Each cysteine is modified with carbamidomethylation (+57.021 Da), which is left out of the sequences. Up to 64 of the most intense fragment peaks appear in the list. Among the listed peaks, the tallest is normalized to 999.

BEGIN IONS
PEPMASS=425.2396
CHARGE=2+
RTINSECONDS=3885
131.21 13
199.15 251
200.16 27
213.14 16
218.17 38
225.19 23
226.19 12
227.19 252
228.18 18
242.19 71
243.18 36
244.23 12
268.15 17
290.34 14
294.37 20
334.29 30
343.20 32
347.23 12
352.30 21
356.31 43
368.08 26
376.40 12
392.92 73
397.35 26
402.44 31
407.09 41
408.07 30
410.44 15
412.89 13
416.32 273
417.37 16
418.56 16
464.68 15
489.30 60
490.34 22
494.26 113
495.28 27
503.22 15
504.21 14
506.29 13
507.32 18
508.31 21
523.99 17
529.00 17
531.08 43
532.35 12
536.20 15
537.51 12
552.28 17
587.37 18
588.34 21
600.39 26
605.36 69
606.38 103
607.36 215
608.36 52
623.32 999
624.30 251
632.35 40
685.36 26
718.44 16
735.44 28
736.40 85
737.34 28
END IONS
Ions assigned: 218.17 is y(2) +AK, 494.26 is y(4) +FE, 623.32 is y(5) +E, 736.40 is y(6) +L, 227.19 is b(2) +LL, 356.31 is b(3) +E, 632.35 is b(5) +FE, 605.36 is y(5)-H2O, 606.38 is y(5)-NH3, 685.36 is b(6)-H2O, 199.15 is a(2), 416.32 is p-H2O 2+, 495.28 is y(4) 13C, 624.30 is y(5) 13C, 737.34 is y(6) 13C
Plausible peptides:
1. LLEFEAK (99%)
Modified residues: none
Formula: C40H64N8O12
Theoretical neutral mass: 848.4644 Da
Error: +0.3 ppm
Bond coverage: 4 of 6
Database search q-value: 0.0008

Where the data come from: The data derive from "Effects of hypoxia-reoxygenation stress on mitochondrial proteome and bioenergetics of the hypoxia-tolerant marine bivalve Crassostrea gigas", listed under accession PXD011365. Organism(s): Magallana gigas. Experimental condition: material: gill mitochondria; extract: phosphoprotein-enriched mitochondrial proteins. The digest was prepared with trypsin. Fragmentation technique: CID. MS2 resolution: low (0.5 m/z tolerance).